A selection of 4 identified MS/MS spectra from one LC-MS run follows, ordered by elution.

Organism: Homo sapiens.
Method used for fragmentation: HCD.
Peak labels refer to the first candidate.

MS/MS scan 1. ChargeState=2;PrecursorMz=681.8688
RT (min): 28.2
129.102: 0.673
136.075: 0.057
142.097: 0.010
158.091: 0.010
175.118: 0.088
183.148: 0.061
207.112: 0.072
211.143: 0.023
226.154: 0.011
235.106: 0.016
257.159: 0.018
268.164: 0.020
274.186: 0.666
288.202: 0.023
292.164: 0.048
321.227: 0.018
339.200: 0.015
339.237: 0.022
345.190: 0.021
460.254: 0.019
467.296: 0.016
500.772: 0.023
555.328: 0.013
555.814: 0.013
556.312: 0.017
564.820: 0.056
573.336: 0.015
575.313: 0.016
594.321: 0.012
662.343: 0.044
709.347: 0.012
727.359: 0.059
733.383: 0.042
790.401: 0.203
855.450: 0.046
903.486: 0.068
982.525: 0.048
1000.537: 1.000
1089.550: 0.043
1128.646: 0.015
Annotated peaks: 175.118: y1; 274.186: y2; 575.313: y5; 662.343: y6; 733.383: y7; 790.401: y8; 903.486: y9; 1000.537: y10; 500.772: y10^2+; 564.820: y11^2+; 235.106: b2; 460.254: b4; 573.336: b5; 1089.550: b11; 158.091: y1-17; 257.159: y2-17; 982.525: y10-18; 555.814: y11-18^2+; 345.190: b3-18; 555.328: b5-18; 556.312: b5-17; 207.112: a2; 183.148: int. PI-28; 211.143: int. PI; 226.154: int. KP; 268.164: int. PIG; 292.164: int. YK; 339.200: int. PIGA; 339.237: int. KPI; 136.075: imm(Y)
Putative peptide: AYKPIGASSVDVR (0.99)
Precursor error: -5.3 ppm; Source protein: Inositol hexakisphosphate kinase 2 (IP6K2, Q9UHH9); Position in protein: 368-380

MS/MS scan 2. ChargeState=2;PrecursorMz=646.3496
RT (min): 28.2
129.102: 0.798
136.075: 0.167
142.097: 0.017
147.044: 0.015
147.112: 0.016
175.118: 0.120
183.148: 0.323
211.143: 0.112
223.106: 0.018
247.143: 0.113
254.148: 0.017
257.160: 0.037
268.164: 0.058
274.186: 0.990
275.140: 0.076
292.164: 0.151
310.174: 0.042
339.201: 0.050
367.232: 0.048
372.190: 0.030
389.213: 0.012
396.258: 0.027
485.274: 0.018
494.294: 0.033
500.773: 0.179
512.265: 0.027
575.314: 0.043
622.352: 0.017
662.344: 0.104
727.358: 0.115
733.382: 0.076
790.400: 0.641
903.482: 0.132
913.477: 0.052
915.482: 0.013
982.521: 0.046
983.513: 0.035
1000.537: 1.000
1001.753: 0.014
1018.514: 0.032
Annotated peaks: 175.118: y1; 274.186: y2; 575.314: y5; 662.344: y6; 733.382: y7; 790.400: y8; 1000.537: y10; 500.773: y10^2+; 292.164: b2; 389.213: b3; 903.482: b9; 1018.514: b10; 257.160: y2-17; 982.521: y10-18; 983.513: y10-17; 275.140: b2-17; 372.190: b3-17; 485.274: b4-17; 183.148: int. PI-28; 211.143: int. PI; 268.164: int. PIG; 339.201: int. PIGA; 396.258: int. KPIG; 136.075: imm(Y)
Putative peptide: YKPIGASSVDVR (0.99)
Precursor error: -6.6 ppm; Source protein: Inositol hexakisphosphate kinase 2 (IP6K2, Q9UHH9); Position in protein: 369-380

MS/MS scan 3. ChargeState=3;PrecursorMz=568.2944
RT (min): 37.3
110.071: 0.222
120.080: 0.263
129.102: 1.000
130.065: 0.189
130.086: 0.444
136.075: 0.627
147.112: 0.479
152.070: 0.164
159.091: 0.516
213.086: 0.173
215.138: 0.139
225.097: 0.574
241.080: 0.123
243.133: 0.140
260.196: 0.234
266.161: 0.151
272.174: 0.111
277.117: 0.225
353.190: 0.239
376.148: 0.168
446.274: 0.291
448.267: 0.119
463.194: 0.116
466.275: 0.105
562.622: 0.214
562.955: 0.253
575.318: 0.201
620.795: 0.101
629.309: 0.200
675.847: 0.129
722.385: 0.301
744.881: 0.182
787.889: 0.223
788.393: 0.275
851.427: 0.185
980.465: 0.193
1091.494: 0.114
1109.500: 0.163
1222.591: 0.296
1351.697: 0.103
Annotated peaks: 147.112: y1; 260.196: y2; 446.274: y3; 575.318: y4; 722.385: y5; 851.427: y6; 980.465: y7; 1109.500: y8; 1222.591: y9; 675.847: y10^2+; 787.889: y12^2+; 353.190: b3; 629.309: b10^2+; 129.102: y1-18; 130.086: y1-17; 1091.494: y8-18; 620.795: b10-17^2+; 562.622: precursor-17^3+; 215.138: int. LE-28; 225.097: int. SH; 243.133: int. LE; 266.161: int. HK; 277.117: int. EF; 463.194: int. FEW; 466.275: int. SHKL; 110.071: imm(H); 120.080: imm(F); 159.091: imm(W); 562.955: precursor-17^3+ isotope; 788.393: y12^2+ isotope
Putative peptide: KSHKLEEEFEWLK (0.99)
Precursor error: -6.6 ppm; Source protein: Inositol hexakisphosphate kinase 2 (IP6K2, Q9UHH9); Position in protein: 142-154

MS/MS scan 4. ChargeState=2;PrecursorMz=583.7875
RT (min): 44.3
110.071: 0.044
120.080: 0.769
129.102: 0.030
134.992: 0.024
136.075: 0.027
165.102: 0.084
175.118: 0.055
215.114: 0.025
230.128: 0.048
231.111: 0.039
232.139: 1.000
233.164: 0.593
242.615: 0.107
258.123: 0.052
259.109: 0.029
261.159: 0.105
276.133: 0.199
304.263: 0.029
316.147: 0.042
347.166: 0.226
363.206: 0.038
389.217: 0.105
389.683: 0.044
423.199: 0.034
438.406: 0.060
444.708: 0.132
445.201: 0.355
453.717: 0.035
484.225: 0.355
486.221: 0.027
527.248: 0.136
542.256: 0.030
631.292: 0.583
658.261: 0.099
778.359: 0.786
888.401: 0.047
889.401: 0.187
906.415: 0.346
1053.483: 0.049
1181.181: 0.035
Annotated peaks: 175.118: y1; 232.139: y2; 347.166: y3; 484.225: y4; 242.615: y4^2+; 631.292: y5; 316.147: y5^2+; 778.359: y6; 389.683: y6^2+; 906.415: y7; 453.717: y7^2+; 1053.483: y8; 527.248: y8^2+; 261.159: b2; 389.217: b3; 215.114: y2-17; 445.201: y7-17^2+; 233.164: a2; 276.133: int. FQ; 423.199: int. FQF; 110.071: imm(H); 120.080: imm(F)
Putative peptide: LFQFFHN(+0.98)GR (0.99)
Precursor error: -5.5 ppm; Source protein: Inositol hexakisphosphate kinase 2 (IP6K2, Q9UHH9); Position in protein: 289-297